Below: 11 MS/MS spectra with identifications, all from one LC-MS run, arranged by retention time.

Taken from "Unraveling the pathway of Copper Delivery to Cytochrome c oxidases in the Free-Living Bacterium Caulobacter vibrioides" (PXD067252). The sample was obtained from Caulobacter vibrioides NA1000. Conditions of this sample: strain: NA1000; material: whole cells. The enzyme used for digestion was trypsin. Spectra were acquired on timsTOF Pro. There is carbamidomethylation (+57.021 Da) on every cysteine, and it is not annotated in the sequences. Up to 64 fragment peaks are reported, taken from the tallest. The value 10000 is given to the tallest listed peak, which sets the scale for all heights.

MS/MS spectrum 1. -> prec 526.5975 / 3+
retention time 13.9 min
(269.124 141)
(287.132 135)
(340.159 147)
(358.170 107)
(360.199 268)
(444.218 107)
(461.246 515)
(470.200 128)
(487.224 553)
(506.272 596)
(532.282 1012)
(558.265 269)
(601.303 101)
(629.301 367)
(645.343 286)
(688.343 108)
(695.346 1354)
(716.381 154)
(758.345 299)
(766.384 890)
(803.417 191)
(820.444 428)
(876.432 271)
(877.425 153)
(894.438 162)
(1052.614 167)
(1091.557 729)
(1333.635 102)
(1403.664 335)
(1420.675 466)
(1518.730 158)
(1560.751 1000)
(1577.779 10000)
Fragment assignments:
470.200: b4-17
487.224: b4
506.272: y4
558.265: b5
601.303: a6
629.301: b6
645.343: y5-17
716.381: y6-17
758.345: b7
803.417: y7-17
820.444: y7
1091.557: y10
1403.664: b13
1577.779: p
Call: RSQDAAESARPYAR
Estimated probability: 0.90
Probable co-eluting peptide: GTQAYATAGGR (2+), giving b4 358.170, y4 360.199, y5 461.246, y6 532.282, y7 695.346, y8 766.384, y9 894.438

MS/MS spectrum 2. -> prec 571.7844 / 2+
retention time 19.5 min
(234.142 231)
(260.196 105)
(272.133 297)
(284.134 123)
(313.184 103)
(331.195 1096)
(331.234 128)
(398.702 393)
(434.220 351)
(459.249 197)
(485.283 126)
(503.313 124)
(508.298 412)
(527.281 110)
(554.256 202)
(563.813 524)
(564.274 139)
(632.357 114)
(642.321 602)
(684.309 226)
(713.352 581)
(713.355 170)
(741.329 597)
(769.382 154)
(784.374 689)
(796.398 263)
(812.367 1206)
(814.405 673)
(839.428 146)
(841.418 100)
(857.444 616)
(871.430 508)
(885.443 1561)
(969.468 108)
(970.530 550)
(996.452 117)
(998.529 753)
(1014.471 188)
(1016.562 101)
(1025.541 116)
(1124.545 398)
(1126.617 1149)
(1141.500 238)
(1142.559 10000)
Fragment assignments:
234.142: y2
272.133: b2
313.184: y3-18
331.195: y3
459.249: y5
684.309: b5
741.329: b6
784.374: a7
812.367: b7
871.430: y8
996.452: b9
1142.559: p
Call: RDPWEGAPSK
Estimated probability: 0.99

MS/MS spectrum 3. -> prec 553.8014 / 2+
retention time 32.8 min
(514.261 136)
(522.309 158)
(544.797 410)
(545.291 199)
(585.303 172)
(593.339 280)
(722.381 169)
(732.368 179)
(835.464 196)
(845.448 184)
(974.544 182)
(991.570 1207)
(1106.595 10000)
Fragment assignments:
514.261: b4
522.309: y4
544.797: p-18(2+)
545.291: p-17(2+)
585.303: b5
593.339: y5
722.381: y6
732.368: b6
835.464: y7
845.448: b7
974.544: y8-17
991.570: y8
1106.595: p
Call: DRLEAFLSR
Estimated probability: 0.99

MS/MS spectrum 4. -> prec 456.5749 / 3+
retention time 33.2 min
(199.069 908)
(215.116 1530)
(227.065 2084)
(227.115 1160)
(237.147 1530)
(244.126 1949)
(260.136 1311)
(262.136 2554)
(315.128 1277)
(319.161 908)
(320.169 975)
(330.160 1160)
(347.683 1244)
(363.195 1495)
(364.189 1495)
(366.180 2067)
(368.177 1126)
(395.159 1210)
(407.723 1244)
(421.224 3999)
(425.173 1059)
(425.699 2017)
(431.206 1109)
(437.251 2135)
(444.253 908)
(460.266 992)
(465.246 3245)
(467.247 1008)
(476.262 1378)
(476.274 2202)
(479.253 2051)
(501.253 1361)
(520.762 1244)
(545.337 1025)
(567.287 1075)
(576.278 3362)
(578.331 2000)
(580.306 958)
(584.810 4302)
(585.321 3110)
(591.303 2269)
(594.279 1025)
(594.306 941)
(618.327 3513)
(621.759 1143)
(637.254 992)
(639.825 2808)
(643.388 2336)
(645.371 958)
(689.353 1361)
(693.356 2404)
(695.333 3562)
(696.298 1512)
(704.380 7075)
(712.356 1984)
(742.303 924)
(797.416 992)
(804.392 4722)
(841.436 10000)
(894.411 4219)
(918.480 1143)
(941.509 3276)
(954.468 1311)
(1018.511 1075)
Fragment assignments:
244.126: y2-18
262.136: y2
315.128: b3
421.224: y7(2+)
465.246: int DIVH
476.274: y4
584.810: y10(2+)
591.303: y5
704.380: y6
841.436: y7
Call: AQDIVHIDLTDK
Estimated probability: 0.99

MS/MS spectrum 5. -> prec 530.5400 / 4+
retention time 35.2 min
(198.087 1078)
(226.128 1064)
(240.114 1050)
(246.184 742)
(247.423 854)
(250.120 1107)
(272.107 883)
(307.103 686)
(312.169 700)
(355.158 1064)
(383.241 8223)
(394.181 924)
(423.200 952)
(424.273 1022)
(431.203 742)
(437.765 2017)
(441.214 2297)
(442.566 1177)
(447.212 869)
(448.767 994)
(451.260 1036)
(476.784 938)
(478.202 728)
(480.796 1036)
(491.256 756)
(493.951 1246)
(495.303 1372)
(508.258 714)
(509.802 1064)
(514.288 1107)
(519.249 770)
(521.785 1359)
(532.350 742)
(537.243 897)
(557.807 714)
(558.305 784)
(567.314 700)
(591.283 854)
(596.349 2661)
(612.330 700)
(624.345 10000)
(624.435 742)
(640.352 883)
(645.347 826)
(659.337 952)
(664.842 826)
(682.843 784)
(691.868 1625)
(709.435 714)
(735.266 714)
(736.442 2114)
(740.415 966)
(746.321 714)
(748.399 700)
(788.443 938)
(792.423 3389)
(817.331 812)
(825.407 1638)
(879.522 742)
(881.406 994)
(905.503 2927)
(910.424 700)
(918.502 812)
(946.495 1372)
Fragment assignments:
246.184: y2
355.158: int PGAE
424.273: b4
442.566: y12(3+)
495.303: b5
521.785: y9(2+)
596.349: a6
624.345: b6
682.843: y13-18(2+)
748.399: y14(2+)
792.423: y7
905.503: y8
Call: LRPGAEIGPDAHIGNFVEVK
Estimated probability: 0.90

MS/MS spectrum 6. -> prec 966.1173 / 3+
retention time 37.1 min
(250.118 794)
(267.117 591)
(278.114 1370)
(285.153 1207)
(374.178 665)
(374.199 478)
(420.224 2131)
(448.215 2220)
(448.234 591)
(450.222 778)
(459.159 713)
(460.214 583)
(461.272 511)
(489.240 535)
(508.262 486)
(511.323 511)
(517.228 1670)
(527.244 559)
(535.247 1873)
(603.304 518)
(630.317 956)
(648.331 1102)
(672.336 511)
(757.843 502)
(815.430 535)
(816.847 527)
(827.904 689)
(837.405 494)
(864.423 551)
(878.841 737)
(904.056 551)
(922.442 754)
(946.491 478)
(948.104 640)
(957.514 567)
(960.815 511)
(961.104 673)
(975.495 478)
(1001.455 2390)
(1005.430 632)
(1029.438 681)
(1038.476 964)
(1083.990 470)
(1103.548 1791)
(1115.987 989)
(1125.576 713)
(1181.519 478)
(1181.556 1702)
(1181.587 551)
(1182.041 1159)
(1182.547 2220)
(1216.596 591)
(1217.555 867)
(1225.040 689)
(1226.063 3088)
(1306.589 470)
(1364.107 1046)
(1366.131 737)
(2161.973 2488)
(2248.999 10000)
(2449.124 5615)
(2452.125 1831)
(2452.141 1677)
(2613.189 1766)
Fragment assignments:
250.118: int NY-28
278.114: int NY
285.153: b3
420.224: a4
448.215: b4
535.247: b5
630.317: b6-18
648.331: b6
922.442: y18(2+)
975.495: y9
1103.548: y11
1115.987: y22-18(2+)
1181.556: y23(2+)
1217.555: b24(2+)
1306.589: y25(2+)
2161.973: y21
2248.999: y22
2449.124: y24
Call: GINYSISSACATSAHCIGAAAEQIQMGK
Estimated probability: 0.90

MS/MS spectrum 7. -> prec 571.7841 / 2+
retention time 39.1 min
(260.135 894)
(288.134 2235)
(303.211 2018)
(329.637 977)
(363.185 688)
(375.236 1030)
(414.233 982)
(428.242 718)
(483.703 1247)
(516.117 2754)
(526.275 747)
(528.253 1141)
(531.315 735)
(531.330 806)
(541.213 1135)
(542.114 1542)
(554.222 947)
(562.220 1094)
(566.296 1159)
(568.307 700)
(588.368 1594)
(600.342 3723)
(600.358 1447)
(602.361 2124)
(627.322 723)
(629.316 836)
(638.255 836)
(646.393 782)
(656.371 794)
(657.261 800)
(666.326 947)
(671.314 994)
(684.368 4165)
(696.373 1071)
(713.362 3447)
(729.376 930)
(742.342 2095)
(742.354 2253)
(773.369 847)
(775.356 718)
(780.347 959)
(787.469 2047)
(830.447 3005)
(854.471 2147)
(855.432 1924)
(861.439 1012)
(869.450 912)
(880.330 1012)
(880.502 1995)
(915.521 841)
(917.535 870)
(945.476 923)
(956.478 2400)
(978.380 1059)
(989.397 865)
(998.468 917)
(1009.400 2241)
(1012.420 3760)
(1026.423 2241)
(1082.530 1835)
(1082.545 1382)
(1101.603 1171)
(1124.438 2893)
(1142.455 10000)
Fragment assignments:
260.135: a2
288.134: b2
671.314: y5
742.354: y6
855.432: y7
956.478: y8
Call: WTLAEYGFR
Estimated probability: 0.90
Probable co-eluting peptide: KQEGGALIGAAAGALLGSK (3+), giving y6 588.368, b7 684.368, y9 787.469, b9 854.471, y11 915.521

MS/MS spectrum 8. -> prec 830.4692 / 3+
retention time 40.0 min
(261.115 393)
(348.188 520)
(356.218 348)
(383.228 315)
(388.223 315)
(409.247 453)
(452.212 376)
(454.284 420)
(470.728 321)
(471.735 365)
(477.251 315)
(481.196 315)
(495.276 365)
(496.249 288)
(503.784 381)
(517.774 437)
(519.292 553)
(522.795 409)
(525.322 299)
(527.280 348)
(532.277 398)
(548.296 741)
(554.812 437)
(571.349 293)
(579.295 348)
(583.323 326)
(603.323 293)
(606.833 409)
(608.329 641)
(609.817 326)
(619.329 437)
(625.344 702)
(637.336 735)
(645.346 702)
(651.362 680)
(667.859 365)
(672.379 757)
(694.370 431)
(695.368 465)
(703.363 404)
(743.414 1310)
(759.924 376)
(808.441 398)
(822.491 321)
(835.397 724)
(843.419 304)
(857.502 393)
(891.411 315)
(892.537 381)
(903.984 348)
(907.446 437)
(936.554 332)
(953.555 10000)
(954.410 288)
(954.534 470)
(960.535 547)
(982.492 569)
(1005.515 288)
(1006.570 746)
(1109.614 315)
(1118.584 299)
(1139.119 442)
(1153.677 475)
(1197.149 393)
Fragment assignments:
383.228: b4-18
454.284: y4
495.276: b10-17(2+)
503.784: b10(2+)
525.322: y5
571.349: b6
672.379: y6
703.363: b15-18(2+)
743.414: y7
759.924: b16-18(2+)
808.441: b17-18(2+)
892.537: b9
953.555: y9
1006.570: b10
1139.119: y23(2+)
1153.677: y11
Call: VISTVAIHANTSAASIPLAFAHGIK
Estimated probability: 0.90

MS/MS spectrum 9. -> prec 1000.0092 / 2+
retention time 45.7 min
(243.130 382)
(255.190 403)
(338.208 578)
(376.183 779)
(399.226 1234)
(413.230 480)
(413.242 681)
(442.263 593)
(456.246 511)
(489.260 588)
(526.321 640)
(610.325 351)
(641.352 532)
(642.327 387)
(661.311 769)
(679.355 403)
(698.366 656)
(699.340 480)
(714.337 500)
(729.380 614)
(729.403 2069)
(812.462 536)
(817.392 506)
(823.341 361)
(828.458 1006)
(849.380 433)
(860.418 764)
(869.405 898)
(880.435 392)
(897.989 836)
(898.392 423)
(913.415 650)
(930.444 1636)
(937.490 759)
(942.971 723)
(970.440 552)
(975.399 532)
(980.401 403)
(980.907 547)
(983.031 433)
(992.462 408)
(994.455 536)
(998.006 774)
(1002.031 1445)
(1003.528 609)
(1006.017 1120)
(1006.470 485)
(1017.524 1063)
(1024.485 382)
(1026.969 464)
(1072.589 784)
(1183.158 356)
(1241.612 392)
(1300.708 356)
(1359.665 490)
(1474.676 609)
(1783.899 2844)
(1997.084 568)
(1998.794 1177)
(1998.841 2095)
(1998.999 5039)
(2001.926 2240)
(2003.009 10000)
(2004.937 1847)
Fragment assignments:
243.130: b2
338.208: b3-18
376.183: y3
413.242: b4
489.260: y4
526.321: b5
641.352: b6
642.327: y6-18
698.366: b7
1998.999: p
Call: EILGIDGLWDQVNGLDNK
Estimated probability: 0.90

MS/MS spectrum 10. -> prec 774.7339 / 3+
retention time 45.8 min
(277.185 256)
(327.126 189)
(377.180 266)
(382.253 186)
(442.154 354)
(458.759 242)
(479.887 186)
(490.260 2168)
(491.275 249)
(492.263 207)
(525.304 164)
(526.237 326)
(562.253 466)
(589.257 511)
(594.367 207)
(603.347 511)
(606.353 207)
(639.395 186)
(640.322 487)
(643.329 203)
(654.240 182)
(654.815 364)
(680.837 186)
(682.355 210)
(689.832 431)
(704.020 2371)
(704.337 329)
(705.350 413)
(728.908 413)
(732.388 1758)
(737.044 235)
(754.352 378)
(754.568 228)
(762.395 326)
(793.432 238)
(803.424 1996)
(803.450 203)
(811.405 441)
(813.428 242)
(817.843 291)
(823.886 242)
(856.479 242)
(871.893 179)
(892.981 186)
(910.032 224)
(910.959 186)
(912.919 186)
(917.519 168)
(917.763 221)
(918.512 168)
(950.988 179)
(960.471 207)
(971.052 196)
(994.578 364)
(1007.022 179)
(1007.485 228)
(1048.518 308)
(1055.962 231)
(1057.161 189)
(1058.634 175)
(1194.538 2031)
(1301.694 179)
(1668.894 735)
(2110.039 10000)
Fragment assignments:
377.180: y3
442.154: int PDND
458.759: y8(2+)
490.260: y4
603.347: y5
654.240: int PDNDPD
682.355: int PDRLAE
704.020: y19(3+)
728.908: y13(2+)
732.388: y6
737.044: y20(3+)
803.424: y7
1668.894: y15
2110.039: y19
Call: LVPDNDPDRLAEALAELISDR
Estimated probability: 0.90

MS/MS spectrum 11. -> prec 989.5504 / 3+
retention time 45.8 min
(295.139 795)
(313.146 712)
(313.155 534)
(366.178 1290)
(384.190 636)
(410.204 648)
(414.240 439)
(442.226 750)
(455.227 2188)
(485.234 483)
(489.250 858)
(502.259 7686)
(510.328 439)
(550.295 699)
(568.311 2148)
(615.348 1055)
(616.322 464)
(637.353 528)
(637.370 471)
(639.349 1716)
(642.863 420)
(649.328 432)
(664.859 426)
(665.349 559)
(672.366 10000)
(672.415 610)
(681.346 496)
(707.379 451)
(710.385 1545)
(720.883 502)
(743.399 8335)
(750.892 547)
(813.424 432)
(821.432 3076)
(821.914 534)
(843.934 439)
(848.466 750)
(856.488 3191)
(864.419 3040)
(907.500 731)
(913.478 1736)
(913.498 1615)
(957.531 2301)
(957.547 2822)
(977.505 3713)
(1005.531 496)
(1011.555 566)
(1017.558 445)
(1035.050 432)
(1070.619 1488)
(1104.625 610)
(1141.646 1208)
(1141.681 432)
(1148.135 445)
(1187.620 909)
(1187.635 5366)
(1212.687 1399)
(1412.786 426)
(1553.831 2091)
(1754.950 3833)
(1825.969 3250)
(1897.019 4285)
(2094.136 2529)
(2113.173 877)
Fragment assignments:
384.190: int PGASA
455.227: int PGASAA
485.234: y4-17
489.250: b10(2+)
502.259: y4
615.348: y5
642.863: b13(2+)
672.366: y6
743.399: y7
821.432: b18(2+)
856.488: y8
864.419: b9
913.498: b20(2+)
957.531: y9
977.505: b10
1070.619: y10
1141.646: y11
1148.135: b25(2+)
1187.635: b12
1212.687: y12
1754.950: b19
1825.969: b20
1897.019: b21
Call: EAIAAGHDVIPIPGASAALAALTLAGLPTER
Estimated probability: 0.90